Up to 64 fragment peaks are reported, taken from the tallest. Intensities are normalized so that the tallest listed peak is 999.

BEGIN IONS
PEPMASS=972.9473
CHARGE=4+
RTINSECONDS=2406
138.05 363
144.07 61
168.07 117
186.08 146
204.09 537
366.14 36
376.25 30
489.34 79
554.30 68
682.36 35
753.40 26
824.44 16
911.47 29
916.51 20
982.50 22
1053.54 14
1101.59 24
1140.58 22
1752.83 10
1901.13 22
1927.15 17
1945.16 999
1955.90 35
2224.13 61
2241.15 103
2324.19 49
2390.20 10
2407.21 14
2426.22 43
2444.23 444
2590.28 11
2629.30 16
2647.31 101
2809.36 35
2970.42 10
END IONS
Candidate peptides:
- (+304.21)-ALPGGTDN(+1647.61)ASAASAAGAPGPQR	good, 90%
Modifications: a TMTpro tag on the N-terminus and an N-glycan of composition HexNAc5Hex3Fuc1 on N8
Formula: C151[13C]7H259N33[15N]2O77
Monoisotopic mass: 3887.7603 Da
Intensity explained: 65%
Backbone bonds with an ion: 11 of 21
Source protein: Neuronal pentraxin receptor (Nptxr, O35764)
Residues: 35-56
Organism: Rattus norvegicus
Peaks accounted for:
m/z 138.05: HexNAc fragment oxonium
m/z 144.07: HexNAc fragment oxonium
m/z 168.07: HexNAc-2H2O oxonium
m/z 186.08: HexNAc-H2O oxonium
m/z 204.09: HexNAc oxonium
m/z 366.14: HexHexNAc oxonium
m/z 376.25: b1
m/z 489.34: b2
m/z 554.30: y5
m/z 682.36: y7
m/z 753.40: y8
m/z 824.44: y9
m/z 911.47: y10
m/z 916.51: b7
m/z 982.50: y11
m/z 1053.54: y12
m/z 1101.59: b9
m/z 1140.58: y13
m/z 1752.83: y20
m/z 2241.15: Y0
m/z 2444.23: Y1
m/z 2590.28: Y1+Fuc
m/z 2647.31: Y2
m/z 2809.36: Y3

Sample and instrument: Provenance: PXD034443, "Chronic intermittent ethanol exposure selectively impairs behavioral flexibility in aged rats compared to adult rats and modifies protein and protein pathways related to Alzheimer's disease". Source organism: Rattus norvegicus. Digestion was done with trypsin. MS/MS acquired on Q Exactive HF.